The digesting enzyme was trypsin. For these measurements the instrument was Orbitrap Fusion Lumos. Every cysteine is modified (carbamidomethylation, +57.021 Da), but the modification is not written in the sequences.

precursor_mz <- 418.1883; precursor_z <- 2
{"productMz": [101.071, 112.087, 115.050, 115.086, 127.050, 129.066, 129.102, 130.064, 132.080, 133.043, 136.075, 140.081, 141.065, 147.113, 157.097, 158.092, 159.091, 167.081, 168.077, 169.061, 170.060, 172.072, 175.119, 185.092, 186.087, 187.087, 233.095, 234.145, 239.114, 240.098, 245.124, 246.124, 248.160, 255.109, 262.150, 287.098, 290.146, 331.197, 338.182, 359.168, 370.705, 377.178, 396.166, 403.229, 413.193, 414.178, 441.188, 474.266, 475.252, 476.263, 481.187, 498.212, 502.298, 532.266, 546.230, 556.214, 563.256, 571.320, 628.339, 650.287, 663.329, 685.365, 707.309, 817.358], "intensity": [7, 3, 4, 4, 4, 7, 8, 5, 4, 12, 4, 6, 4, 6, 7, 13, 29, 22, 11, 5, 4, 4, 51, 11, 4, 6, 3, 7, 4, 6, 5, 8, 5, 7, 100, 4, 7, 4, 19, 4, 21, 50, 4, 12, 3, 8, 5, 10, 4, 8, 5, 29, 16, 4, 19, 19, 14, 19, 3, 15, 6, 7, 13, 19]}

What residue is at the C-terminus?
Arginine (R)

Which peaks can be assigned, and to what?
a1 101.071, imm R-NH3 112.087, a2 158.092, imm W 159.091, b2-H2O 168.077, b2-NH3 169.061, y1 175.119, b2 186.087, a3 245.124, b3-H2O 255.109, y2 262.150, y3-H2O 359.168, y3 377.178, b4-H2O 441.188, y4-NH3 546.230, b5-H2O 556.214, y4 563.256, y5 650.287, y6 707.309

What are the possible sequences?
QGSWDSR
Posterior probability: 99%

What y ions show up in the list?
y1, y2, y3, y4, y5 and y6.

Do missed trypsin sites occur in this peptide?
Missed cleavages: none.